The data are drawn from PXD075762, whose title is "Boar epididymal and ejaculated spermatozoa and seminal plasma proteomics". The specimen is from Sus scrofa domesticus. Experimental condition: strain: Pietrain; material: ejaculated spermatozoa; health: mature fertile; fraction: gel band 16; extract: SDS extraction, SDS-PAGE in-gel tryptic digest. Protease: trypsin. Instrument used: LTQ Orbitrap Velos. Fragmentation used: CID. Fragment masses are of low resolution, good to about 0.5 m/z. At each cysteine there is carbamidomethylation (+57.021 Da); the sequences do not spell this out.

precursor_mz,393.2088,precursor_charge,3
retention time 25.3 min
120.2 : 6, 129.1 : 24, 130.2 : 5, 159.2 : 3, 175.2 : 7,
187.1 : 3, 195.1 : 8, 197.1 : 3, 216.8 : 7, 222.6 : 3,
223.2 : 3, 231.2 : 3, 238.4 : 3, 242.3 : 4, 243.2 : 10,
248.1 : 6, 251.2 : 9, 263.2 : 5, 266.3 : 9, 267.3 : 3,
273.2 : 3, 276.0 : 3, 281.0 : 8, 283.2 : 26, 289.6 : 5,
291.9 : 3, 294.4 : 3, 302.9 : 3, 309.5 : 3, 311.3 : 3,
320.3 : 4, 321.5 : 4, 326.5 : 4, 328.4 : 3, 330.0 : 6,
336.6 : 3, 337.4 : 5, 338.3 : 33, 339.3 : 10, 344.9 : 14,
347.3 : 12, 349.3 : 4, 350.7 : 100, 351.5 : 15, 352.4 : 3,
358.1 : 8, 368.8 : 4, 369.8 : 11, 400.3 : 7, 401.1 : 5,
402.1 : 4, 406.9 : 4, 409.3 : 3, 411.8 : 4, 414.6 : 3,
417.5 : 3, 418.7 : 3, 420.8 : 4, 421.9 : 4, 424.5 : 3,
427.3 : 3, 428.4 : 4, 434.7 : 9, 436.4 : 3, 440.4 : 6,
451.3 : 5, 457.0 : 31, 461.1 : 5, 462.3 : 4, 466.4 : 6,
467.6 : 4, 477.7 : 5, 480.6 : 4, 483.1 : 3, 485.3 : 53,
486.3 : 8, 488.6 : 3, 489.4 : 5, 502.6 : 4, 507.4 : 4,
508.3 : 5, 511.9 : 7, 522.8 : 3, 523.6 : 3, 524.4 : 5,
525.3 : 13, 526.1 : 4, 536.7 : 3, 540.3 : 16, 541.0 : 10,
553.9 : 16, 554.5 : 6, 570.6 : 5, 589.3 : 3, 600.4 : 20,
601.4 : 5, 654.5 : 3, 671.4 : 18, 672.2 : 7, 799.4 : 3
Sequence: AGHLKADFYR
How sure: 0.99
Chemical formula: C54H80N16O14; Share of listed intensity explained: 49%; Measured neutral mass: 1176.605 Da
Peak assignments: imm. F at 120.2 | b2 at 129.1 | y1 at 175.2 | y3++ at 243.2 | b3 at 266.3 | y2 at 338.3 | b7++ at 347.3 | y8+++ at 350.7 | y9+++ at 369.8 | y7++ at 457.0 | y3 at 485.3 | y3 isotope at 486.3 | b5 at 507.4 | y8++ at 525.3 | y9++ at 553.9 | y4 at 600.4 | y4 isotope at 601.4 | y5 at 671.4 | y5 isotope at 672.2 | y6 at 799.4